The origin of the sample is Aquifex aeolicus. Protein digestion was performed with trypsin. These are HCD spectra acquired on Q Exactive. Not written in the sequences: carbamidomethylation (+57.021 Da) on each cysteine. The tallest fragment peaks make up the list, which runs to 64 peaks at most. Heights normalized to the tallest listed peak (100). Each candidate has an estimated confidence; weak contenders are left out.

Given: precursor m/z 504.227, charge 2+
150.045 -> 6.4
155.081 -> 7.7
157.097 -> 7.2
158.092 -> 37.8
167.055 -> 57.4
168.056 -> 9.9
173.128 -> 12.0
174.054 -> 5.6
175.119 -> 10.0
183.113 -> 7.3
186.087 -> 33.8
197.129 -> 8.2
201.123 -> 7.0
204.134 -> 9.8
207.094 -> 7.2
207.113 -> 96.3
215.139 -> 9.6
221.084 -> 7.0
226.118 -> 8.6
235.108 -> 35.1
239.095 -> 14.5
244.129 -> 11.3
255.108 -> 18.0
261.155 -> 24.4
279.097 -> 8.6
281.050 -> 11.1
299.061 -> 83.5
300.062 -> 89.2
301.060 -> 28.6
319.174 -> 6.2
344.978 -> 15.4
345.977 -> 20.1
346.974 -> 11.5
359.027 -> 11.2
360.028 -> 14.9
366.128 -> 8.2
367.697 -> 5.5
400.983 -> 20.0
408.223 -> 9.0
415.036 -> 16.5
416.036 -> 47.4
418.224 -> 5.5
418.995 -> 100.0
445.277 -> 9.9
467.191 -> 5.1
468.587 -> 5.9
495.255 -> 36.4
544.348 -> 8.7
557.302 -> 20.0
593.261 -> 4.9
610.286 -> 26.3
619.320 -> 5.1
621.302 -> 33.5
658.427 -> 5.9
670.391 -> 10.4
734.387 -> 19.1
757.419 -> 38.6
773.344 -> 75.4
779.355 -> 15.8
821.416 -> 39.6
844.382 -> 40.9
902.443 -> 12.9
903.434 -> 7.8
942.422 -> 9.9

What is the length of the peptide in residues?
The peptide has 8 residues.

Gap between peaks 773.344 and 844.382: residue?
Measured gap 71.038 versus residue mass 71.037: a match to alanine (A).

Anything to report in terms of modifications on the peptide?
No, none to report.

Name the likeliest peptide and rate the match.
YAYDSFNK (99%)

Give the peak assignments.
a2+ 207.11, y6+ 773.34, y7+ 844.38, y4+ 495.26, b2+ 235.11, y5+ 610.29, y2+ 261.16, y2-NH3+ 244.13, y3+ 408.22, int(YDS) 366.13, y5-NH3+ 593.26

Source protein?
UDP-N-acetylmuramoyl-tripeptide--D-alanyl-D-alanine ligase (murF, O67002), residues 386 to 393.